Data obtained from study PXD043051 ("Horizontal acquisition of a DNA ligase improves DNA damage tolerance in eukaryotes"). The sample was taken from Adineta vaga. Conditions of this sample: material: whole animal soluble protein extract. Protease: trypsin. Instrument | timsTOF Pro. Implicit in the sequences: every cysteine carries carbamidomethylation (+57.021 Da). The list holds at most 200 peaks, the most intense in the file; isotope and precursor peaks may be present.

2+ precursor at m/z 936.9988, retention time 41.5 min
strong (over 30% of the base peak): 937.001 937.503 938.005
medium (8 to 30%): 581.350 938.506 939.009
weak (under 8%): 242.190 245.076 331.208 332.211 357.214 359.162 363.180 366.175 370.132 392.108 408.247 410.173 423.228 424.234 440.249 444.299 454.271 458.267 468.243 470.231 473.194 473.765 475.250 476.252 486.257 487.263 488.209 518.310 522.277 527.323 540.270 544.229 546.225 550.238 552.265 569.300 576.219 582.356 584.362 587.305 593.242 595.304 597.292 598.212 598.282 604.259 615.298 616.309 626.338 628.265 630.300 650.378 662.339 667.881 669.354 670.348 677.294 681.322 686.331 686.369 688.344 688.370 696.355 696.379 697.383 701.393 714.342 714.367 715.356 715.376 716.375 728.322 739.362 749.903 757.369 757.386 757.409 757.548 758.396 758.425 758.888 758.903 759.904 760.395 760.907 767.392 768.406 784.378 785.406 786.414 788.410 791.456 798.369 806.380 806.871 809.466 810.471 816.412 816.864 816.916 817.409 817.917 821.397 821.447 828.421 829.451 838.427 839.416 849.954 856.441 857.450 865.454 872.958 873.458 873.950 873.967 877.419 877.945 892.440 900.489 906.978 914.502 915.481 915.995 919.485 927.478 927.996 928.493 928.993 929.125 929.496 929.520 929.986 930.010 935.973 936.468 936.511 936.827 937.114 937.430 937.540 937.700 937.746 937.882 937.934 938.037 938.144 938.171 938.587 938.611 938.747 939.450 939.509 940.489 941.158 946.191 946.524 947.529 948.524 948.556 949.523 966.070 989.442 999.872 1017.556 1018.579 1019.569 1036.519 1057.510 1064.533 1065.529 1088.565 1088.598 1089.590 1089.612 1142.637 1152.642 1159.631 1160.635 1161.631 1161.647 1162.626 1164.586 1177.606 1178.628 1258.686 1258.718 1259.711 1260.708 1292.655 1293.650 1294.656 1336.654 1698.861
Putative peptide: KLDEEVAAAHLDHLGVR [0.99]
Mods: none; Molecular formula: C81H133N25O26; Calculated mass: 1871.9854 Da; Precursor error: -1.2 ppm; Bonds covered: 15 of 16; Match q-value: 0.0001; Measured neutral mass: 1871.983 Da
Annotation:
242.19	b2
245.08	internal DE
331.21	y3
357.21	b3
366.18	internal HLD
444.30	y4
468.24	b4-H2O
473.77	y8(2+)
486.26	b4
487.26	b4 M+1
581.35	y5
582.36	y5 M+1
587.31	a5
597.29	b5-H2O
598.28	b5-NH3
615.30	b5
686.37	a6
696.36	b6-H2O
696.38	y6
697.38	y6 M+1
714.37	b6
715.36	b13(2+)
715.38	b6 M+1
716.38	b6 M+2
749.90	y14-H2O(2+)
757.41	a7
758.89	y14(2+)
767.39	b7-H2O
785.41	b7
786.41	b7 M+1
791.46	y7-H2O
809.47	y7
810.47	y7 M+1
816.41	y15(2+)
816.92	y15(2+) M+1
838.43	b8-H2O
839.42	b8-NH3
849.95	b16(2+)
856.44	b8
857.45	b8 M+1
872.96	y16(2+)
873.46	y16(2+) M+1
873.97	y16(2+) M+2
927.48	b9
928.00	prec-H2O(2+)
928.49	prec-NH3(2+)
928.99	prec-NH3(2+) M+1
929.50	prec-NH3(2+) M+2
937.00	prec(2+)
937.50	prec(2+) M+1
946.52	y8
947.53	y8 M+1
1017.56	y9
1064.53	b10
1065.53	b10 M+1
1088.60	y10
1159.63	y11
1160.64	y11 M+1
1161.63	y11 M+2
1161.65	y11 M+2
1177.61	b11
1258.69	y12
1292.66	b12
1698.86	b16